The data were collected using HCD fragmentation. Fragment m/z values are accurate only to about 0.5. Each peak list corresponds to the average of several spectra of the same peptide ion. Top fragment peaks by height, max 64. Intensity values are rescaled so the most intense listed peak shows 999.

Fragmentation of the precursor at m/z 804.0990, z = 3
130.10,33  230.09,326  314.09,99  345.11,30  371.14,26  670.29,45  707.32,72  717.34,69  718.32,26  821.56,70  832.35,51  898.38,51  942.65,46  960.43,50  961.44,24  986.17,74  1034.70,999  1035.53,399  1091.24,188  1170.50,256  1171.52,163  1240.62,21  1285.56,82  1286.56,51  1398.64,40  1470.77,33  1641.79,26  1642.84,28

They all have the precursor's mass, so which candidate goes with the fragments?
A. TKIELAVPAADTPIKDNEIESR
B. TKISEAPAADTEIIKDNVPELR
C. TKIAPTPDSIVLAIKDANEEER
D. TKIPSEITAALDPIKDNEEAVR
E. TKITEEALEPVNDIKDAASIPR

TKIPSEITAALDPIKDNEEAVR (D). Matches (b and y ions) = 4 for A, 3 for B, 4 for C, 15 for D and 3 for E.

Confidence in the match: 0.99
Marked peaks: 345.11 -> y3 +AVR, 717.34 -> y6 +NEE, 832.35 -> y7 +D, 960.43 -> y8 +K, 1170.50 -> y10 +PI, 1285.56 -> y11 +D, 1398.64 -> y12 +L, 1641.79 -> y15 +TAA, 821.56 -> y15(2+), 942.65 -> y17(2+) +EI, 986.17 -> y18(2+) +S, 1034.70 -> y19(2+) +P, 1091.24 -> y20(2+) +I, 230.09 -> b2 +TK, 1240.62 -> b12, 718.32 -> y6 isotope, 961.44 -> y8 isotope, 1171.52 -> y10 isotope, 1286.56 -> y11 isotope, 1642.84 -> y15 isotope